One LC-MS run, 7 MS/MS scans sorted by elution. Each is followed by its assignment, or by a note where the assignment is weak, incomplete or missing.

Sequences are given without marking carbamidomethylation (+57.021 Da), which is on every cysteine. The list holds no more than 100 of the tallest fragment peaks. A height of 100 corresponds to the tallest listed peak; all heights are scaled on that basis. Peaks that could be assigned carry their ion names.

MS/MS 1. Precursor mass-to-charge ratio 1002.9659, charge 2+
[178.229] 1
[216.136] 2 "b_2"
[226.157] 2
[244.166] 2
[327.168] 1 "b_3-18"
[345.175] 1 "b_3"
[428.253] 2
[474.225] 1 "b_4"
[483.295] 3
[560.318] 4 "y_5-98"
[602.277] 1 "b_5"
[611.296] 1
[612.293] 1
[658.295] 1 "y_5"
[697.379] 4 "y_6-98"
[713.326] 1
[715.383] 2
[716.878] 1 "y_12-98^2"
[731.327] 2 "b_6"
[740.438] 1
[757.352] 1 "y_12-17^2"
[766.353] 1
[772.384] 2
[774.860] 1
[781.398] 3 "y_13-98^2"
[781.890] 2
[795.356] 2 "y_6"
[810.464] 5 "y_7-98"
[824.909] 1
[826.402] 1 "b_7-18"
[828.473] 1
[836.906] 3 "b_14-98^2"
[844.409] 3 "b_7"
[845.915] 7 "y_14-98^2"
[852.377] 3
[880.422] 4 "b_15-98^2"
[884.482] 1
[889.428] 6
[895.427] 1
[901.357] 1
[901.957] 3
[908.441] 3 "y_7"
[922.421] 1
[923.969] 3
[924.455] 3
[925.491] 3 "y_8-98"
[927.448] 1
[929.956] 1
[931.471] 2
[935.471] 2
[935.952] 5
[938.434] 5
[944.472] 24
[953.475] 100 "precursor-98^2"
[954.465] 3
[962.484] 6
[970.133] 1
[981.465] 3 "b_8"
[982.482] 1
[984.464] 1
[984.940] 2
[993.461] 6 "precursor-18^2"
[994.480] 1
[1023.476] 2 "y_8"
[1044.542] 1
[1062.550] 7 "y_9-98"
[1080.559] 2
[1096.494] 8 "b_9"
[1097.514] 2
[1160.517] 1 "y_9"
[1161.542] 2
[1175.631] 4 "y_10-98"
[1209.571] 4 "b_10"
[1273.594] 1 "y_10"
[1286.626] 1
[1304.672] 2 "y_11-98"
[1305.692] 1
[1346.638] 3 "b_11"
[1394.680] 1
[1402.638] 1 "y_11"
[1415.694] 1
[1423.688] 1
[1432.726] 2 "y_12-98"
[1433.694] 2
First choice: SKEEQELHDIHS[+79.9663]TRSK selected as M+1
Estimated probability: 0.50
Other contenders: SKEEQELHDIHST[+79.9663]RSK selected as M+1 (0.45); SKEEQELHDIHSTRS[+79.9663]K selected as M+1 (0.05)
The doubt is over which residue is modified.
From protein: Neuronal membrane glycoprotein M6-a (Gpm6a, P35802); Measured neutral mass: 2003.917 Da (M+1 peak)

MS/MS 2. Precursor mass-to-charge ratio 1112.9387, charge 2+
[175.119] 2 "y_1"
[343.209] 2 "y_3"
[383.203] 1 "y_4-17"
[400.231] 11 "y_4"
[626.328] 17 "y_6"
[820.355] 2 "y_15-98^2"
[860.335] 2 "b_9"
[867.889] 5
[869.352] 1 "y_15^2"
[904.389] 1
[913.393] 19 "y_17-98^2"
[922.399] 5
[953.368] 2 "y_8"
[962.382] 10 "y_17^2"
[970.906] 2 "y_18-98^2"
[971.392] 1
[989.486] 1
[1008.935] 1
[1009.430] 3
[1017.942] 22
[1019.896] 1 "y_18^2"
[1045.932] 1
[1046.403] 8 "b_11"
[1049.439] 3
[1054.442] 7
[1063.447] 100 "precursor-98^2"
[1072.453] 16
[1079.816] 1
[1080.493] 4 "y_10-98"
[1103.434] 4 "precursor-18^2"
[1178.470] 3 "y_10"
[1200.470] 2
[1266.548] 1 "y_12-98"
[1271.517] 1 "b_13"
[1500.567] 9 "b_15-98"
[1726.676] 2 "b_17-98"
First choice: GGAN[+0.9840]GECGRGEPQCS[+79.9663]PEGPAR selected as M+1
Estimated probability: 0.90
Other contenders: nothing close
Mods: deamidation on N4 and phosphorylation on S15; Monoisotopic mass: 2222.8470 Da; From protein: Potassium/sodium hyperpolarization-activated cyclic nucleotide-gated channel 2 (Hcn2, O88703); Measured neutral mass: 2223.863 Da (M+1 peak)

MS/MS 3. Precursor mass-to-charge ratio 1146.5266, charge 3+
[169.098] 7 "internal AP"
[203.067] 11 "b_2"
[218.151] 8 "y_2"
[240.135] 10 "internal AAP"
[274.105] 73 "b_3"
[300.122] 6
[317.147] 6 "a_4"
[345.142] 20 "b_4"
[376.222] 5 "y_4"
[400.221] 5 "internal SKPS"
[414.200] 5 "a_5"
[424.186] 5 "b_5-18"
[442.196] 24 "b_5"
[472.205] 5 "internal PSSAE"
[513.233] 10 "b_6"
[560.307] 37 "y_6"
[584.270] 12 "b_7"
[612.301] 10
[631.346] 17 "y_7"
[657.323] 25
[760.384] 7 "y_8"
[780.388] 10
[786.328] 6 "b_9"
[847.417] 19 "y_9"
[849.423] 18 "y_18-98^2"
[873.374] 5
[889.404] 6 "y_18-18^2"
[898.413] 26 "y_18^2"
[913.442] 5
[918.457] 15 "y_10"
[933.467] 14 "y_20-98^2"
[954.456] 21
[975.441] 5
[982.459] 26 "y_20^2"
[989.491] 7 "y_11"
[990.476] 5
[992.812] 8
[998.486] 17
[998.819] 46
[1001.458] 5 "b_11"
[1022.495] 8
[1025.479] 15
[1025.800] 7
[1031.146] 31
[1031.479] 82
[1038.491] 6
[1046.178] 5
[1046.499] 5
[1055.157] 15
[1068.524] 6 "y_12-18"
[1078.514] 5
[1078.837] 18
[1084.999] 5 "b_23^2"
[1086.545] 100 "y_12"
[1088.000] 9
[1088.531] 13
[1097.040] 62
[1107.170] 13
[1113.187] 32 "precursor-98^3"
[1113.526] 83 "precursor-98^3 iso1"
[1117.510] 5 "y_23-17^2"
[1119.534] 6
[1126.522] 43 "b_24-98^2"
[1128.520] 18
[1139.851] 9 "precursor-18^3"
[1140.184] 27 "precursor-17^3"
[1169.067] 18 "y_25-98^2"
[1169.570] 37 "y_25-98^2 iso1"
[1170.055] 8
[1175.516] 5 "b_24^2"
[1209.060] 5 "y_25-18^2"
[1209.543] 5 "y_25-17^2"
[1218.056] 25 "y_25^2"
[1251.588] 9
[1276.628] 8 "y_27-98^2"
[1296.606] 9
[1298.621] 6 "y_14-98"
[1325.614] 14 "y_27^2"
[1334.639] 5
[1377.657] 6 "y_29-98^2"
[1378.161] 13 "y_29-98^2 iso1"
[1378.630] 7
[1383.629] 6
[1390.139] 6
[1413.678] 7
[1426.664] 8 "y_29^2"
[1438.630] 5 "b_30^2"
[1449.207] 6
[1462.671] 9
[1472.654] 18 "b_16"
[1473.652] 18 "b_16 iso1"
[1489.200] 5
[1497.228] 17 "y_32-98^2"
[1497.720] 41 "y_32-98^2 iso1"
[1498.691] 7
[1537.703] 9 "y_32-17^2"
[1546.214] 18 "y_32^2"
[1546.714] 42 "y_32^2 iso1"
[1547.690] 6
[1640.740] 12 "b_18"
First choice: SDAAPAASDSKPSSAEPAPSSKET[+79.9663]PAASEAPSSAAK selected as M+2
Estimated probability: 0.95
Other contenders: nothing close
Mods: phosphorylation on T24; Monoisotopic mass: 3434.5362 Da; From protein: Brain acid soluble protein 1 (Basp1, Q91XV3); Measured neutral mass: 3436.558 Da (M+2 peak)

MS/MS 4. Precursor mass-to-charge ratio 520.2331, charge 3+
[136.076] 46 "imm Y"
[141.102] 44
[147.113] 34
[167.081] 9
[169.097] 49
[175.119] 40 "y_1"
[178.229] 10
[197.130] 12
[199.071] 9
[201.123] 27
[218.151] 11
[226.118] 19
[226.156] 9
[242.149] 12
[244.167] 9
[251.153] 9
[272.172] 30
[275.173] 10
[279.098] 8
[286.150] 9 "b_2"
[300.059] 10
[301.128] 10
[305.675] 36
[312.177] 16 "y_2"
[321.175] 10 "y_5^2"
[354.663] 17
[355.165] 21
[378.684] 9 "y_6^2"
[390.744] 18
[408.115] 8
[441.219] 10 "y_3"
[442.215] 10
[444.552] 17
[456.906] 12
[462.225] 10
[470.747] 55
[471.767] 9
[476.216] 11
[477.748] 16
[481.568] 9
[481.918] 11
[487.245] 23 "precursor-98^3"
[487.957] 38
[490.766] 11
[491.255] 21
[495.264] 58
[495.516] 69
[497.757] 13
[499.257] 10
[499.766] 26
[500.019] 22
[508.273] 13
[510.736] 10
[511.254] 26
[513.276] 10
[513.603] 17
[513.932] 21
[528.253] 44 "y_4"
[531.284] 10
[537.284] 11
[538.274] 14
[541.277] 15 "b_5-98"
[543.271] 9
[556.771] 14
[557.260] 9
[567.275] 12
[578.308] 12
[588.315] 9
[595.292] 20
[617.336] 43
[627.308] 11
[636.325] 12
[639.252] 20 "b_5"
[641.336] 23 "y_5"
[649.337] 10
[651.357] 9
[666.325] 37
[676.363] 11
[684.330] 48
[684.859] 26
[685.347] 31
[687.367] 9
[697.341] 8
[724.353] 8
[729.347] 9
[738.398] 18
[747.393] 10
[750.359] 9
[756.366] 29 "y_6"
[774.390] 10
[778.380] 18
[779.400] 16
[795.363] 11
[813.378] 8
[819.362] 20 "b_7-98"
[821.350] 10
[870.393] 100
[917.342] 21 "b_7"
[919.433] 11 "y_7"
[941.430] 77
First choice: RES[+79.9663]SVYDISEHR selected as M+1
Estimated probability: 0.55
Other contenders: RESS[+79.9663]VYDISEHR selected as M+1 (0.40)
The doubt is over which residue is modified.
From protein: Glutamate receptor ionotropic, NMDA 2B (Grin2b, Q01097); Measured neutral mass: 1557.677 Da (M+1 peak)

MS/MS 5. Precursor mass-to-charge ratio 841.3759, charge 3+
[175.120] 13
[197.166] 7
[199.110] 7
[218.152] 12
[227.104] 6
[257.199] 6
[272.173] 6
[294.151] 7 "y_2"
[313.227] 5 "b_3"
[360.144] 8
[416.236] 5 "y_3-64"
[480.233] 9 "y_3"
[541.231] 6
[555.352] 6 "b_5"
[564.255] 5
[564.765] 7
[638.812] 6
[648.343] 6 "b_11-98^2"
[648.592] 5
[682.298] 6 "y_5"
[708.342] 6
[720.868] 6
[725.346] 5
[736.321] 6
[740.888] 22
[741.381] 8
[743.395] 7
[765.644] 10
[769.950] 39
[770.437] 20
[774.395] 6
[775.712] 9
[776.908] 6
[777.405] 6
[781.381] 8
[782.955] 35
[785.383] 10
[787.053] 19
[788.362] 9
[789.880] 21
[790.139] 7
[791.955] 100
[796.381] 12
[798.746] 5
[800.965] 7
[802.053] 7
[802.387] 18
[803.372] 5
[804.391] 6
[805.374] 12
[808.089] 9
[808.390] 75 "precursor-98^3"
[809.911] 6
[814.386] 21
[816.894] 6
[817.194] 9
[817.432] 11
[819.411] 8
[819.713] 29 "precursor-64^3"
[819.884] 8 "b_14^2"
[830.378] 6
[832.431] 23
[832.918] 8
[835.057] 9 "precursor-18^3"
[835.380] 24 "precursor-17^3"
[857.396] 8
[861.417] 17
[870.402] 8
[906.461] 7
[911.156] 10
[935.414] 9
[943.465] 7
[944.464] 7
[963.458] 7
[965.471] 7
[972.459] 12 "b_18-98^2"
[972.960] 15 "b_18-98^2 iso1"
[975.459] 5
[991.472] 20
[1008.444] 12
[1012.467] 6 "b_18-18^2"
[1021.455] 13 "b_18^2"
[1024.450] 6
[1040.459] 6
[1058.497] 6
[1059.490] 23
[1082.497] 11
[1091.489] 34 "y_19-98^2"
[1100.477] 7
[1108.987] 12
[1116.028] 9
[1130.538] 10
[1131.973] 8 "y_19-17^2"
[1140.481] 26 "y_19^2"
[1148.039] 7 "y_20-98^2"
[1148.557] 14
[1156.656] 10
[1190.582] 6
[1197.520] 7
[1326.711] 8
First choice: KIAELEEERS[+79.9663]QGSTSNSDWM[+15.9949]K selected as M+1
Estimated probability: 0.65
Other contenders: KIAELEEERSQGS[+79.9663]TSNSDWM[+15.9949]K selected as M+1 (0.15); KIAELEEERSQGST[+79.9663]SNSDWM[+15.9949]K selected as M+1 (0.05)
The doubt is over which residue is modified.
From protein: Microtubule-associated protein 1B (Map1b, P14873); Measured neutral mass: 2521.106 Da (M+1 peak)

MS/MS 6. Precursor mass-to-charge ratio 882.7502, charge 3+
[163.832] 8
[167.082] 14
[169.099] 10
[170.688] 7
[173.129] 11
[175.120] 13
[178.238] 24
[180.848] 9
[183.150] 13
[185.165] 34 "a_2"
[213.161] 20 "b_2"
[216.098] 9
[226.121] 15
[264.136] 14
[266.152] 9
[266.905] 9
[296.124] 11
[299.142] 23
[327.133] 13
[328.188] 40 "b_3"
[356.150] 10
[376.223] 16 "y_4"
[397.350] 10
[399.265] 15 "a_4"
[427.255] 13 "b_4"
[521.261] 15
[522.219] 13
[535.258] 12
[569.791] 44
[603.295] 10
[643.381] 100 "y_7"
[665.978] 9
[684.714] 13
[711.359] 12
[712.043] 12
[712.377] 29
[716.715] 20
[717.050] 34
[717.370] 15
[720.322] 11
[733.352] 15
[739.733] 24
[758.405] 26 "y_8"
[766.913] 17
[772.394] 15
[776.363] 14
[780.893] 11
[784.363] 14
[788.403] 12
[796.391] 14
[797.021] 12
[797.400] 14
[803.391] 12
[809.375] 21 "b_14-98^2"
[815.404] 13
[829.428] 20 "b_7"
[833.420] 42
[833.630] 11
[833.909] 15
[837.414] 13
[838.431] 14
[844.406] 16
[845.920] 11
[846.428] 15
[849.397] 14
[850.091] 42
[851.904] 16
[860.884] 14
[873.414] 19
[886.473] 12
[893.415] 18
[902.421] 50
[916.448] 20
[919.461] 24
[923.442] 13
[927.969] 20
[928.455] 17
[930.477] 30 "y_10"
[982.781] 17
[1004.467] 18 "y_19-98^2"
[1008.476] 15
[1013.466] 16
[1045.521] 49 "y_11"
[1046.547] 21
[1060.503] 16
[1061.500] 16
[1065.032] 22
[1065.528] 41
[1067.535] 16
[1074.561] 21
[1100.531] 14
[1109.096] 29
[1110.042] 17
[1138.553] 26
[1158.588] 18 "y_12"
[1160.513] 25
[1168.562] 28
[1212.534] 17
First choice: LVDVICEKM[+15.9949]S[+79.9663]ESLDTADPAVTGAK selected as M+1
Estimated probability: 0.55
Other contenders: LVDVICEKM[+15.9949]SES[+79.9663]LDTADPAVTGAK selected as M+1 (0.35)
The doubt is over which residue is modified.
From protein: Ras-related protein Rab-3A (Rab3a, P63011); Measured neutral mass: 2645.229 Da (M+1 peak)

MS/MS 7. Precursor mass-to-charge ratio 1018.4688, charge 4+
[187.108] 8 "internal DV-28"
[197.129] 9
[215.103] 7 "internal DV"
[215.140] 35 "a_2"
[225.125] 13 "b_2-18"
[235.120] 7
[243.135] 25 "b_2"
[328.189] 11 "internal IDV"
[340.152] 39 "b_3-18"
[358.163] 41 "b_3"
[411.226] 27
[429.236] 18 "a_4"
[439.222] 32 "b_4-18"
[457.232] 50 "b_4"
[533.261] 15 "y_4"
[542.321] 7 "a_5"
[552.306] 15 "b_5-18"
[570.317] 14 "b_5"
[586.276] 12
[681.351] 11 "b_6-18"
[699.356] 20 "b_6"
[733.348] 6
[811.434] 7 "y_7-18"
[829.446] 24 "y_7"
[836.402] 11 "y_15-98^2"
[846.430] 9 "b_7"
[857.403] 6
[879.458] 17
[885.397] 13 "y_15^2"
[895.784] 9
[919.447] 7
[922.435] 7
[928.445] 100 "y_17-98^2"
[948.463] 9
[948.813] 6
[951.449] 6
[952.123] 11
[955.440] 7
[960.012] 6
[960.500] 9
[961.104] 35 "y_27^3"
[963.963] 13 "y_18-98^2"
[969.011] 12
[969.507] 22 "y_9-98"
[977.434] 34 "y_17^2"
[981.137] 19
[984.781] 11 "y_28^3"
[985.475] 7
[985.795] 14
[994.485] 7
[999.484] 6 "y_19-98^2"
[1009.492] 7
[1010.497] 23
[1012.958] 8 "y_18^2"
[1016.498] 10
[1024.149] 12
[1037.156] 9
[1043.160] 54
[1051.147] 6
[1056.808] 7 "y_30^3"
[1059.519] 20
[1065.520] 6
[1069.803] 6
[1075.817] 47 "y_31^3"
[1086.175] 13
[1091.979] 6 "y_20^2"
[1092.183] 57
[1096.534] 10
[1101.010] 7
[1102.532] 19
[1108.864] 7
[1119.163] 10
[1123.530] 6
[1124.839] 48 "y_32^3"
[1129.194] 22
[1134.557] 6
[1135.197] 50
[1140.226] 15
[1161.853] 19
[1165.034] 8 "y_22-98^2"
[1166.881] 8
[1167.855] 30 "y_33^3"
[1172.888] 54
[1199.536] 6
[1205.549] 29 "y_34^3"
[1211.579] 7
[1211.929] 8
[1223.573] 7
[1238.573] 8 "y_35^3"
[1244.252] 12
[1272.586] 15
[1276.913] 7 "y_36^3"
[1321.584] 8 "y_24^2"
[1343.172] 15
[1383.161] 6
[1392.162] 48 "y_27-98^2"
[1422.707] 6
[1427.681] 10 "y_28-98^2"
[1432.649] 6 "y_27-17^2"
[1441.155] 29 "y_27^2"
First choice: EIDVLEFGESAPAASKEN[+0.9840]SAAPSPGRPQS[+79.9663]AS[+79.9663]PAKEEQK
Estimated probability: 0.90
Other contenders: nothing close
Mods: deamidation on N18, phosphorylation on S29 and phosphorylation on S31; Monoisotopic mass: 4069.8195 Da; Precursor error: +6.5 ppm; From protein: Paralemmin-1 (Palm, Q9Z0P4); Measured neutral mass: 4069.846 Da

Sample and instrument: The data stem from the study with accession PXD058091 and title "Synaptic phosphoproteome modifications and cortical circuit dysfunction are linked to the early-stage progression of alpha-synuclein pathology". Species: Mus musculus. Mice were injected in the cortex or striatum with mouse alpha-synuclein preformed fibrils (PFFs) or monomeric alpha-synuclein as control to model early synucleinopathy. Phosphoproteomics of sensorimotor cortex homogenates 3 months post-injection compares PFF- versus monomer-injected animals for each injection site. Sample details: strain: C57; material: sensorimotor cortex homogenate; treatment: alpha-synuclein preformed fibrils; time: 3 months post-injection; extract: phosphopeptide enrichment (PolyMAC). Protease used: trypsin. Instrument and fragmentation method: Orbitrap Fusion Lumos, HCD.